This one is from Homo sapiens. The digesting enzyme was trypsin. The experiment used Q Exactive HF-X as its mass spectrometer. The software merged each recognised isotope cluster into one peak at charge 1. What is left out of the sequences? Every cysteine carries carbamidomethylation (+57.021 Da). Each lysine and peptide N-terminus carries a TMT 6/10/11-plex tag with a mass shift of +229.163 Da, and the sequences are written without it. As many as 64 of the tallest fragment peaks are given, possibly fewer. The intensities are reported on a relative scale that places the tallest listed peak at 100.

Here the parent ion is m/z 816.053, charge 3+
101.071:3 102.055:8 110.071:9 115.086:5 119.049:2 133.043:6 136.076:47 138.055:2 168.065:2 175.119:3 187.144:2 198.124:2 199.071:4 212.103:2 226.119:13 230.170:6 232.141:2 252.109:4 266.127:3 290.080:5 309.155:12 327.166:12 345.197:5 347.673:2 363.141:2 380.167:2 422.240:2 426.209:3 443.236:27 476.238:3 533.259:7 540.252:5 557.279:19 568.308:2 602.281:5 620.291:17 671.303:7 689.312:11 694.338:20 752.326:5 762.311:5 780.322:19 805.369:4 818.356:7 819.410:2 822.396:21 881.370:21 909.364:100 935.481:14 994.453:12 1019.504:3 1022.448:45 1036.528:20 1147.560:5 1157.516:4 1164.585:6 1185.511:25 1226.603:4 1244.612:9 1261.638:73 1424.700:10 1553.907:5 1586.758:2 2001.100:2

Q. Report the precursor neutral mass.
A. Computed: 2445.137 Da. Method: (m/z − 1.00728) × 3.

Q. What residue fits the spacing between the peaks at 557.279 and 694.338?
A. A gap of 137.059 fits histidine (H), residue mass 137.059.

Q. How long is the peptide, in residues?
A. Length: 19 residues.

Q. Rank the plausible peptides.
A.
  DMGSCEIYPQTIQHNPNGR, probability 0.99

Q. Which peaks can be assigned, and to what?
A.
y1+ 175.119
y2+ 232.141
y4+ 443.236
y5+ 557.279
y6+ 694.338
y6++ 347.673
y7+ 822.396
y8+ 935.481
y9+ 1036.528
y10+ 1164.585
y11+ 1261.638
y12+ 1424.700
b1+ 345.197
b2+ 476.238
b3+ 533.259
b4+ 620.291
b5+ 780.322
b6+ 909.364
b7+ 1022.448
b8+ 1185.511
y4-NH3+ 426.209
y5-NH3+ 540.252
y7-NH3+ 805.369
y9-NH3+ 1019.504
y10-NH3+ 1147.560
y11-NH3+ 1244.612
b4-H2O+ 602.281
b5-H2O+ 762.311
a5+ 752.326
a6+ 881.370
a7+ 994.453
a8+ 1157.516
int. PQ-CO 198.124
int. NP 212.103
int. PQ 226.119
int. HN 252.109
int. QH 266.127
int. CE 290.080
int. PQT-H2O 309.155
int. PQT 327.166
int. QHN 380.167
int. PQTIQ 568.308
Q immonium 101.071
E immonium 102.055
H immonium 110.071
C(cam) immonium 133.043
Y immonium 136.076
cleaved tag 230.170

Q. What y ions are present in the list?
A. y1, y2, y4, y5, y6, y7, y8, y9, y10, y11 and y12.

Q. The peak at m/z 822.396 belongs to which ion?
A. m/z 822.396 represents y7+, namely the last 7 residues (QHNPNGR), charge 1+.

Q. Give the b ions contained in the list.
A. b1, b2, b3, b4, b5, b6, b7 and b8.